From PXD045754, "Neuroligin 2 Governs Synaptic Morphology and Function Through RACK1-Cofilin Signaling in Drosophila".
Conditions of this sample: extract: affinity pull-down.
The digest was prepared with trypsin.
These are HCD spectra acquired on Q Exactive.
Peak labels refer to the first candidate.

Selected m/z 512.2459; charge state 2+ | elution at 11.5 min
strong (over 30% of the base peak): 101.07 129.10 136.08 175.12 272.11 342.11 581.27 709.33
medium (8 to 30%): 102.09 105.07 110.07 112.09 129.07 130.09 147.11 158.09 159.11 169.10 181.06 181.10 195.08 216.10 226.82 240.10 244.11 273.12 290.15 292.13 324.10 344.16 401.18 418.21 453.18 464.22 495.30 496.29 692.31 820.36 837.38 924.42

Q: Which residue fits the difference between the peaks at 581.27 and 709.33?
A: Here the gap is 128.06, a match for glutamine (Q) with its residue mass of 128.06.

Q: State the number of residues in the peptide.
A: Peptide length = 8 residues.

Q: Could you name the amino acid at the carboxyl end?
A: R, that is, arginine.

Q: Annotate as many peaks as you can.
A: 175.12 y1 +R, 290.15 y2 +D, 418.21 y3 +Q, 581.27 y4 +Y, 709.33 y5 +Q, 837.38 y6 +Q, 924.42 y7 +S, 158.09 y1-NH3, 273.12 y2-NH3, 401.18 y3-NH3, 692.31 y5-NH3, 820.36 y6-NH3, 169.10 b2-H2O, 159.11 a2, 216.10 int(SQ), 292.13 int(QY), 344.16 int(SQQ), 101.07 imm(Q), 112.09 imm(R-NH3), 136.08 imm(Y)

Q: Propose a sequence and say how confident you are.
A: VSQQYQDR
ID confidence: 0.99
Other possibilities: none

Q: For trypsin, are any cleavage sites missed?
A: There are none.